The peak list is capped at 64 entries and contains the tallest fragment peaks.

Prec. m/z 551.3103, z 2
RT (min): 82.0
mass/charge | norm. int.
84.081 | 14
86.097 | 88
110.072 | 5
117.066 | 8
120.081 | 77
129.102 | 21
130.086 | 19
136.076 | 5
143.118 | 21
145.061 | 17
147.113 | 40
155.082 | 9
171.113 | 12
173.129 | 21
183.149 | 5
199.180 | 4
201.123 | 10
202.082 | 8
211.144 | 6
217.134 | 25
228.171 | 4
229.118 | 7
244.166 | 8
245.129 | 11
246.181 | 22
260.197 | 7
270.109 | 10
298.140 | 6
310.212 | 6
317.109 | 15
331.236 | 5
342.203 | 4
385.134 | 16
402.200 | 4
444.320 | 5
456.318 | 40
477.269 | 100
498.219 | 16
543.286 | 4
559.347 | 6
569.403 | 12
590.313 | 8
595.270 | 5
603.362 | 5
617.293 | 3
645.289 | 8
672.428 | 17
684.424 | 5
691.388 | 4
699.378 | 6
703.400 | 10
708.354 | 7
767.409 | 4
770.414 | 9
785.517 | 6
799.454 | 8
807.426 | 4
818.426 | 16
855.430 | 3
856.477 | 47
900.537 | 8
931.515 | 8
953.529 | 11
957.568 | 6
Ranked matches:
* GLLDLTDNLK [very high]
Precursor error: -1.5 ppm
Matched intensity: 29%
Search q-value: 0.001
Precursor neutral mass: 1100.606 Da
Order not shown by the fragments: G1-L2, T6-N8
Identified fragments: 84.081 (immonium K-NH3); 86.097 (immonium L/I); 129.102 (y(1)-H2O); 130.086 (y(1)-NH3); 143.118 (a(2)); 147.113 (y(1)); 171.113 (b(2)); 260.197 (y(2)); 342.203 (int LLD); 590.313 (y(5)); 703.400 (y(6)); 818.426 (y(7)); 931.515 (y(8))

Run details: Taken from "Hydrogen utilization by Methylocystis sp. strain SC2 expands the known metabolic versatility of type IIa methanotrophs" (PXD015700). Sample: Methylocystis hydrogenophila. The sample: strain: SC2; material: cells. Digest: trypsin. The measurements were made on Q Exactive.